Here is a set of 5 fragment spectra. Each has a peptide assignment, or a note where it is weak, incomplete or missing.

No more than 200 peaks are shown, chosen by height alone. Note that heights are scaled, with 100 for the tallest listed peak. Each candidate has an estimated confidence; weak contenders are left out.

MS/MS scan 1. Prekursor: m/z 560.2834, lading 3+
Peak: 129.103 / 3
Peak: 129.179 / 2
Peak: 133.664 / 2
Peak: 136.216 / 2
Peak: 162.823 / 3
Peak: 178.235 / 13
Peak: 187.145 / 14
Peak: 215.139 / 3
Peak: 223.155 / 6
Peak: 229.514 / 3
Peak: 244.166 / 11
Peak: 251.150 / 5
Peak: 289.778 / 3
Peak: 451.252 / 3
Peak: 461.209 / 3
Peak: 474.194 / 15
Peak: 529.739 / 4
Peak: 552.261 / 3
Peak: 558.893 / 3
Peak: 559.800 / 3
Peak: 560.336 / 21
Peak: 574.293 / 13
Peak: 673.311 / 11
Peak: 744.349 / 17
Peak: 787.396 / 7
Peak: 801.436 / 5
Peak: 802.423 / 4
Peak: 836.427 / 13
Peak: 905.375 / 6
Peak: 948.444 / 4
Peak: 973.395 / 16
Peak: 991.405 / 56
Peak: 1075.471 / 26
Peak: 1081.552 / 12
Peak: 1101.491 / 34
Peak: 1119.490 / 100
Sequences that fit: {"HIVIDGSNVAMSHGNK": "very likely"}
Modifications: none
Matched intensity: 20%
Cleavages seen: 5 of 15
Explained peaks:
ion	m/z
y1-H2O	129.103
a2	223.155
b2	251.150
y6	673.311
y7	744.349
b8	836.427
y11	1101.491

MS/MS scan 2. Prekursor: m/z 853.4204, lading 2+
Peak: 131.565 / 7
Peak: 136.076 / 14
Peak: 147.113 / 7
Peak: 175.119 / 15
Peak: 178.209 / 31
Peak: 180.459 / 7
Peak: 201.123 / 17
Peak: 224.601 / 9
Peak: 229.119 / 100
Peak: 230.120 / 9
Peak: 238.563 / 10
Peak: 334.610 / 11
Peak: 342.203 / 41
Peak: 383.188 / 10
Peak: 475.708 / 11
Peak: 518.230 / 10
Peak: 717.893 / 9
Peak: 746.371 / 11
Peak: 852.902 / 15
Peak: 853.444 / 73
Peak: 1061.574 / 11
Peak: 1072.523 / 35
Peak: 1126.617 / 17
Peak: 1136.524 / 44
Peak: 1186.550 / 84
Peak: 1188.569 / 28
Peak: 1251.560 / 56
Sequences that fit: {"VELLDGSVM(ox)ELDVDR": "very likely"}
Modifications: oxidation on M9
Matched intensity: 42%
Cleavages seen: 6 of 14
Explained peaks:
ion	m/z
y1	175.119
a2	201.123
b2	229.119
b2 iso1	230.120
b3	342.203
y6	746.371
y10	1136.524
y11	1251.560

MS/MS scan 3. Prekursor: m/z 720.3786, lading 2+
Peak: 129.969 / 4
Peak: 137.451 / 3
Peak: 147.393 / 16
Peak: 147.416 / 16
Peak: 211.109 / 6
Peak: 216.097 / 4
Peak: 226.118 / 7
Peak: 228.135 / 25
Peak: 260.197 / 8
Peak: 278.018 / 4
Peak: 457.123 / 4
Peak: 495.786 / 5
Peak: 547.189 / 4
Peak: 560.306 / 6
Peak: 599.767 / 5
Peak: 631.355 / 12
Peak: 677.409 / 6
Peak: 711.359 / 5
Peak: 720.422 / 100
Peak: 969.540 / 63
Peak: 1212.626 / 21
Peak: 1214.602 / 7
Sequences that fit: {"VQENPQLAANDLK": "very likely"}
Modifications: none
Matched intensity: 41%
Cleavages seen: 4 of 12
Explained peaks:
ion	m/z
b2-NH3	211.109
int PQ	226.118
b2	228.135
y2	260.197
y5	560.306
y9	969.540
y11	1212.626

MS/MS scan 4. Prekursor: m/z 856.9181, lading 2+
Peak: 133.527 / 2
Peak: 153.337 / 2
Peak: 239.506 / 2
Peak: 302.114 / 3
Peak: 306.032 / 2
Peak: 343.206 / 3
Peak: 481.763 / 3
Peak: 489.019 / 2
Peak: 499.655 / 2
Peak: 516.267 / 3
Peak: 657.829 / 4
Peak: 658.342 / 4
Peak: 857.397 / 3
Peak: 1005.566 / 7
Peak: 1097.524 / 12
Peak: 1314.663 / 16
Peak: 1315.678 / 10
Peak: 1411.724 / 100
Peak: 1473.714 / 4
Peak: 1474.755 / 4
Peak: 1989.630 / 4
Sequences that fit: {"DWPPGEDFAELLPAR": "toss-up"}
Explained peaks:
ion	m/z
b2	302.114
y3	343.206
y12++	657.829
y12	1314.663
y13	1411.724

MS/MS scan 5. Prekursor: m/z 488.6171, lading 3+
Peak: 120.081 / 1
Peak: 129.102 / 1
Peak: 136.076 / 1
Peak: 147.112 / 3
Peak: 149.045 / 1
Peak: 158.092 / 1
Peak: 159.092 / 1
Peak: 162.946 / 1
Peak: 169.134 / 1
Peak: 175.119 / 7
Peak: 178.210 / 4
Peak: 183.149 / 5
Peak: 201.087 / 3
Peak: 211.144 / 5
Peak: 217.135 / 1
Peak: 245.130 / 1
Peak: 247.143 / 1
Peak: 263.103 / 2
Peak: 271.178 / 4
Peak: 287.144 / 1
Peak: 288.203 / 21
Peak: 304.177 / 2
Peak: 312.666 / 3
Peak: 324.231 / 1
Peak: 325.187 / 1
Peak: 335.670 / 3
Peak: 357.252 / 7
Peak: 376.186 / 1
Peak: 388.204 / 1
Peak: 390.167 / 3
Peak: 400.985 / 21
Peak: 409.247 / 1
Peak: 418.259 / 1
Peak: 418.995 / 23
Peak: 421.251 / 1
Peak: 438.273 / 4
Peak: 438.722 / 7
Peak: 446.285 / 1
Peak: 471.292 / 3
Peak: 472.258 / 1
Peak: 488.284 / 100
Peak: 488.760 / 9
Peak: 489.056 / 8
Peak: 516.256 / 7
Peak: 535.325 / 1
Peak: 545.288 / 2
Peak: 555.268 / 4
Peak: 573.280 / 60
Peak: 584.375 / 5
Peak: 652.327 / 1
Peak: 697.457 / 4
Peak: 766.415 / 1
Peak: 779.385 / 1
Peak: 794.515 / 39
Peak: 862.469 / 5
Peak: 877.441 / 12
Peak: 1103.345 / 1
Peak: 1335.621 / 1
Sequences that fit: {"RFPDGPPLLNPIK": "near certain"}
Modifications: none
Matched intensity: 41%
Cleavages seen: 9 of 12
Explained peaks:
ion	m/z
F immonium	120.081
y1-H2O	129.102
y1	147.112
int PL-CO	183.149
int PL	211.144
int FP-CO	217.135
int FP	245.130
b5++	287.144
b2	304.177
int PLL	324.231
int LNP	325.187
b6++	335.670
y3	357.252
int PLLN	438.273
y8++	446.285
y4	471.292
b4	516.256
int PPLLN	535.325
b10-H2O++	545.288
b5-H2O	555.268
b5	573.280
y5	584.375
b6-H2O	652.327
y6	697.457
y7	794.515
b8-H2O	862.469

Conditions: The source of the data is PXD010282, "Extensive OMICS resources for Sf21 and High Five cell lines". The study covers Spodoptera frugiperda and Trichoplusia ni. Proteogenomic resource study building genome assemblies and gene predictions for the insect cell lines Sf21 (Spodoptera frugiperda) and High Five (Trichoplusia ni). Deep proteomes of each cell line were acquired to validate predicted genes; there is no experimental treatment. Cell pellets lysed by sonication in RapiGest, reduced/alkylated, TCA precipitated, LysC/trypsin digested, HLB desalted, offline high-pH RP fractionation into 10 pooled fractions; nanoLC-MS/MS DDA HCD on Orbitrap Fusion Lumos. Enzymatic digestion was performed using trypsin. Multiply charged fragments may be listed at their singly charged m/z, since the data were charge-deconvoluted.